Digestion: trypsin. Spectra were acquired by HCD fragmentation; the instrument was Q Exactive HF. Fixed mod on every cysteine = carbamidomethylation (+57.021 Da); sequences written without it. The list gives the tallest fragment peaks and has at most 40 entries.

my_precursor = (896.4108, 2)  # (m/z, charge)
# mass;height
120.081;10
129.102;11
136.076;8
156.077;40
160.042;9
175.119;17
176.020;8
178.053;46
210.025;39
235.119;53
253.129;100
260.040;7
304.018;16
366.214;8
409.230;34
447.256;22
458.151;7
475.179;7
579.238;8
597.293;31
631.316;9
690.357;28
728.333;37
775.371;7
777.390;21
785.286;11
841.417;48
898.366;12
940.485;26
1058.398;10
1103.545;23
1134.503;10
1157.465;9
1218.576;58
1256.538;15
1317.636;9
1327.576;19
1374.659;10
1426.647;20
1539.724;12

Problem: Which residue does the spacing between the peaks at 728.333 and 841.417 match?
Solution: It works out to 113.084, which fits leucine or isoleucine (L/I) (residue mass 113.084).

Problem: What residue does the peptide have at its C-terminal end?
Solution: Arginine (R)

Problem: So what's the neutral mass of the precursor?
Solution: Applying (m/z − 1.00728) × 2 yields 1790.807 Da.

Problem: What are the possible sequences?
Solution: SSENGVDYVIMGMPHR, confident, 99%

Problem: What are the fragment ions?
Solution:
Y immonium 136.076
y1+ 175.119
y3+ 409.230
b5-NH3+ 458.151
b5+ 475.179
y5+ 597.293
y6+ 728.333
y7+ 841.417
y8+ 940.485
y9+ 1103.545
y10+ 1218.576
y11+ 1317.636
y12+ 1374.659